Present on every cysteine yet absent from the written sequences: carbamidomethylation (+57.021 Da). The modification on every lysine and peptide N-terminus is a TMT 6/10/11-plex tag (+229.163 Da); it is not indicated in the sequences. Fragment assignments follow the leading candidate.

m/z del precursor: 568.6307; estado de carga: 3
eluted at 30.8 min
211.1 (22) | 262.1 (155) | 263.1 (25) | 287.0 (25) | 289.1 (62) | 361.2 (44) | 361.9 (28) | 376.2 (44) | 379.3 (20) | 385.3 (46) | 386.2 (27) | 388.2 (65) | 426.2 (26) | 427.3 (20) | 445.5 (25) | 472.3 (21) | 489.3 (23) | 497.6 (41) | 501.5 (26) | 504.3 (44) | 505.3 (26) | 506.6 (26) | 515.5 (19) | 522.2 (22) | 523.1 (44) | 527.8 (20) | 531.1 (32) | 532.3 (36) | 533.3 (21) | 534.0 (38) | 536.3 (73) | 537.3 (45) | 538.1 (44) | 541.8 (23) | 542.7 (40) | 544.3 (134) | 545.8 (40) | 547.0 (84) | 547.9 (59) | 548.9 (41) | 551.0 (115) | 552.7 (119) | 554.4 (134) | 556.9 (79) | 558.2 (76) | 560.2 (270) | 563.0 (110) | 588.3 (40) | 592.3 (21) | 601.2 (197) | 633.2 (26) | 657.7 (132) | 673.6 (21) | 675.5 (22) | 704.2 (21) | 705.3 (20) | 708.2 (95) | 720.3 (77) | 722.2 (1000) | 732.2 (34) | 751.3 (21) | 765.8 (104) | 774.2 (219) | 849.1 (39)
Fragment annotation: 262.1 is y2, 504.3 is y4, 633.2 is y5, 704.2 is y6, 552.7 is y9²⁺, 472.3 is b2, 657.7 is b9²⁺, 722.2 is b10²⁺, 765.8 is b11²⁺, 601.2 is b8²⁺ or b3, 563.0 is parent-H2O³⁺
Proposed sequence: Q(deam)LERENAELESR
Assignment confidence: moderate, 70%
Competing matches: QLEREN(deam)AELESR (very low, 25%)
From protein: Keratin, type I cuticular Ha6 (KRT36, O76013)
Protein positions: 113-124
Organism: Homo sapiens

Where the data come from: The origin of the sample is Homo sapiens. The protease used was trypsin. Fragmentation was carried out by CID, with Orbitrap Fusion as the instrument. Fragment masses are of low resolution, good to about 0.5 m/z.